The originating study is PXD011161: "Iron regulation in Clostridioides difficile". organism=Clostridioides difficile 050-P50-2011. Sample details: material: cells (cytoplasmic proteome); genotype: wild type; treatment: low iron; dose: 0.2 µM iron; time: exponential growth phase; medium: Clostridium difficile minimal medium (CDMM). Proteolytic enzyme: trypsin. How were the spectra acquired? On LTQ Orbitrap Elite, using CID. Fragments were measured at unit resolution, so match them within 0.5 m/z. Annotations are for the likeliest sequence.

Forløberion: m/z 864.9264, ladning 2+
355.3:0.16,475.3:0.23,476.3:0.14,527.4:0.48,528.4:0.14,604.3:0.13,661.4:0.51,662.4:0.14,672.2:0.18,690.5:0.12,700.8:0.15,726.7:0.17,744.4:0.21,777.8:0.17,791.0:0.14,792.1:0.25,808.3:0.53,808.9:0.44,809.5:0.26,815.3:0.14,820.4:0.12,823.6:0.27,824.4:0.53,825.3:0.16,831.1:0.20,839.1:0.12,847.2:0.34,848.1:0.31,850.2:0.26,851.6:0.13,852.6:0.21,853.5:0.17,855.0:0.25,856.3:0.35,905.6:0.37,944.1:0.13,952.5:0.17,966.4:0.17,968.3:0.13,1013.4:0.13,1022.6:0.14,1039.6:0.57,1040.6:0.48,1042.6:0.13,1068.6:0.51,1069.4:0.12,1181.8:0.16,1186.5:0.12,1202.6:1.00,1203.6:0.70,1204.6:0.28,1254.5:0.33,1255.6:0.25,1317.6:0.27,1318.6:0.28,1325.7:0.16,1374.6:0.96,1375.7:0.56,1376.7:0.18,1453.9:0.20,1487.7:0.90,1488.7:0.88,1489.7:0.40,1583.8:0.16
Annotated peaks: b3 (355.3), y4 (475.3), b5 (527.4), b5 isotope (528.4), y5 (604.3), y6 (661.4), y6 isotope (662.4), b6 (690.5), y13++ (744.4), b14++ (792.1), y14++ (808.3), y7 (824.4), y7 isotope (825.3), p-H2O++ (856.3), b8 (905.6), y8 (952.5), y9 (1039.6), b9 (1068.6), b9 isotope (1069.4), y10 (1202.6), y10 isotope (1203.6), b11 (1254.5), b11 isotope (1255.6), y11 (1317.6), y11 isotope (1318.6), b12 (1325.7), y12 (1374.6), y12 isotope (1375.7), y13 (1487.7), y13 isotope (1488.7)
Sequence: IKIGDYSQYGEAQEK (prob. 99%)
Elemental formula: C76H117N19O27; Theoretical neutral mass: 1727.8366 Da; Explained intensity: 63%; Backbone bonds with an ion: 13 of 14; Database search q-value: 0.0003